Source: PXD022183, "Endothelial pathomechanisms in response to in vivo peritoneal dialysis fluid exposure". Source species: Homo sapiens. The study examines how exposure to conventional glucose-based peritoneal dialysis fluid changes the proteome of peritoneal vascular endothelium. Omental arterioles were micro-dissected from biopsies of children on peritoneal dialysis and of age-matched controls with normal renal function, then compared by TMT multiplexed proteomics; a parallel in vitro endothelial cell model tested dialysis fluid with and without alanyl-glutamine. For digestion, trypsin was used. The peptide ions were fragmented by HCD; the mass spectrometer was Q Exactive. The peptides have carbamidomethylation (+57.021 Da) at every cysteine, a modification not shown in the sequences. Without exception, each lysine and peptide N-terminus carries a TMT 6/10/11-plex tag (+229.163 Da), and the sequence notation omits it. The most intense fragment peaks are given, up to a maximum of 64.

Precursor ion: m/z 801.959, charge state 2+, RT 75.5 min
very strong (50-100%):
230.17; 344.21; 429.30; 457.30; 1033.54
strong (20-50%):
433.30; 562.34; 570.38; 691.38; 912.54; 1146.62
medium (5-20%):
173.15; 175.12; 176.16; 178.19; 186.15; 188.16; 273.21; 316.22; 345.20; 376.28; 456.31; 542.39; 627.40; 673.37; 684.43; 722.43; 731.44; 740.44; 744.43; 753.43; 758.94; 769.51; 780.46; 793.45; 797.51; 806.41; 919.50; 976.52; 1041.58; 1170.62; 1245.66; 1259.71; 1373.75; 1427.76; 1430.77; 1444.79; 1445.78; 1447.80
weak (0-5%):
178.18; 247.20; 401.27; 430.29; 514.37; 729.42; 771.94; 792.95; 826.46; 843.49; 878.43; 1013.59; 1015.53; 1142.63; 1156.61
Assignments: 344.21 b1; 230.17 cleaved tag; 457.30 b2; 1033.54 y8; 429.30 a2; 570.38 b3; 433.30 y2; 691.38 y4; 1146.62 y9; 912.54 b7; 562.34 y3; 376.28 y1; 806.41 y5; 684.43 b5; 316.22 a1; 627.40 b4; 976.52 y7; 793.45 prec-NH3++; 1170.62 b9; 1041.58 b8; 542.39 a3; 797.51 b6; 1259.71 y10; 919.50 y6; 673.37 y4-H2O; 769.51 a6; 792.95 prec-H2O++; 1142.63 a9; 1013.59 a8; 1015.53 y8-H2O
Plausible peptides:
* NIIGGLDEEGK | 0.99
Explained intensity: 75% | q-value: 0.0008 | Protein: Proteasome subunit beta type-1 (PSMB1, P20618) | Location: 136-146 | Species: Homo sapiens | Precursor neutral mass: 1601.903 Da